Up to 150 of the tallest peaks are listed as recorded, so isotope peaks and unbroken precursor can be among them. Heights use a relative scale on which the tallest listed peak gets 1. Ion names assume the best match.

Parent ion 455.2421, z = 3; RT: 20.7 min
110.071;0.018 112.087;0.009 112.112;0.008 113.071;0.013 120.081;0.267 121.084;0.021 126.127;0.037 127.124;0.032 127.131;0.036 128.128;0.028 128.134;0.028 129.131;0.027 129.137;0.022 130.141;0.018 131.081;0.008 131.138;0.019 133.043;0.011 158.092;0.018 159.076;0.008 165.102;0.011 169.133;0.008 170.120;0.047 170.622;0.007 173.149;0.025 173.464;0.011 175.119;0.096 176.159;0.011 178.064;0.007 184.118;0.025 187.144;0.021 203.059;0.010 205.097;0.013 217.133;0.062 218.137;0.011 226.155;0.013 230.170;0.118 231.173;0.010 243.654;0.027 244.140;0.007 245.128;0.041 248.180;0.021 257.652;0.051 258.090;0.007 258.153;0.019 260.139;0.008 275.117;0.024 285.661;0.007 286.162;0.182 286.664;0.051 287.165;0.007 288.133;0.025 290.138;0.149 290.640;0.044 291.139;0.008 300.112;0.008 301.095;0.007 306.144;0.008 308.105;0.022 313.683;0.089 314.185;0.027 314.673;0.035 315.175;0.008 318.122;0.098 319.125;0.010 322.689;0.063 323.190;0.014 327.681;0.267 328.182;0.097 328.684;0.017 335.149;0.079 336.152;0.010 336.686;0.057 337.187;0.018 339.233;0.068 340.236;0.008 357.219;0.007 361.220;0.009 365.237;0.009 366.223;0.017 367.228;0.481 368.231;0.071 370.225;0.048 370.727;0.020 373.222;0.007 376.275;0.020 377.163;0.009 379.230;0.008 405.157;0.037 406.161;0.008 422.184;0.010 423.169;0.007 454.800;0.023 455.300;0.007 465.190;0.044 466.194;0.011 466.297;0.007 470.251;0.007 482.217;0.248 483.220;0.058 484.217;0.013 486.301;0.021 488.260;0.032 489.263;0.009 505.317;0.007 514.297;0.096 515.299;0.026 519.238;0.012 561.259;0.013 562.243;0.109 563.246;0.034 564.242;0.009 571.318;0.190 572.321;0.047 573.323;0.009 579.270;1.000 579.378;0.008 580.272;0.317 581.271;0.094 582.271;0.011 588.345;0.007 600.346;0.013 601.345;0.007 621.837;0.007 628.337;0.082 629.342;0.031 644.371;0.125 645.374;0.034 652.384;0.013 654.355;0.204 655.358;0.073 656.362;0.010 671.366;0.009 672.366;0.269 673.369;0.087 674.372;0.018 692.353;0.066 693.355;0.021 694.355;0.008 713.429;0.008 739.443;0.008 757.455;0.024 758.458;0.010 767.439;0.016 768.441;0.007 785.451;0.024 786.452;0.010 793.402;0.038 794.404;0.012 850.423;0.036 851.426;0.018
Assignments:
y1 175.119
y2 335.149
y3 482.217
y4 579.270
y4++ 290.138
y5 692.353
y6 793.402
y7 850.423
b1 367.228
b1++ 184.118
b2 514.297
b2++ 257.652
b3 571.318
b3++ 286.162
b4 672.366
b4++ 336.686
b5 785.451
y1-NH3 158.092
y2-NH3 318.122
y3-NH3 465.190
y4-H2O 561.259
y4-NH3 562.243
b4-H2O 654.355
b4-H2O++ 327.681
b5-H2O 767.439
a1 339.233
a2 486.301
a4 644.371
a5 757.455
int. GT-CO 131.081
int. GT 159.076
int. FG 205.097
int. PF-CO 217.133
int. PF 245.128
int. FGT-H2O 288.133
int. FGT 306.144
int. FC[+57.0215] 308.105
int. PFC[+57.0215] 405.157
imm H 110.071
imm R-NH3 112.087
imm F 120.081
imm C(cam) 133.043
tag ion 230.170
reporter ion 126.127
reporter ion 127.124
reporter ion 127.131
reporter ion 128.128
reporter ion 128.134
reporter ion 129.131
reporter ion 129.137
reporter ion 130.141
reporter ion 131.138
imm F isotope 121.084
int. PF-CO isotope 218.137
tag ion isotope 231.173
b2++ isotope 258.153
b3++ isotope 286.664
b3++ 2nd isotope 287.165
y4++ isotope 290.640
y4++ 2nd isotope 291.139
y2-NH3 isotope 319.125
b4-H2O++ isotope 328.182
b4-H2O++ 2nd isotope 328.684
y2 isotope 336.152
b4++ isotope 337.187
a1 isotope 340.236
b1 isotope 368.231
int. PFC[+57.0215] isotope 406.161
y3-NH3 isotope 466.194
y3 isotope 483.220
b2 isotope 515.299
y4-NH3 isotope 563.246
b3 isotope 572.321
b3 2nd isotope 573.323
y4 isotope 580.272
y4 2nd isotope 581.271
y4 3rd isotope 582.271
a4 isotope 645.374
b4-H2O isotope 655.358
b4-H2O 2nd isotope 656.362
b4 isotope 673.369
b4 2nd isotope 674.372
y5 isotope 693.355
y5 2nd isotope 694.355
a5 isotope 758.458
b5-H2O isotope 768.441
b5 isotope 786.452
y6 isotope 794.404
y7 isotope 851.426
Potential peptides:
- [+229.1629]-HFGTLPFC[+57.0215]R, probability 99%
Modifications: a TMT 6/10/11-plex tag on the N-terminus and carbamidomethylation on C8; Molecular formula: C60[13C]4H95N16[15N]O14S; Monoisotopic mass: 1362.7070 Da; Cleavages seen: 8 of 8; Protein match: Methionine aminopeptidase 2 (CTHT_0063100, G0SEA9); Location: 375-383; Order not shown by the fragments: none

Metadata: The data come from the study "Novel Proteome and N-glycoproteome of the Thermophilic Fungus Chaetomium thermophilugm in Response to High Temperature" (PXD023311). The biological material was derived from Thermochaetoides thermophila. Experimental condition: strain: CGMCC 3.17990; material: mycelium; medium: CCM medium; time: 3 days growth; temperature: 30, 50 and 55 °C mixed in one TMT set; fraction: 18. The peptides result from digestion with trypsin. Mass spectrometer Q Exactive Plus, fragmentation HCD.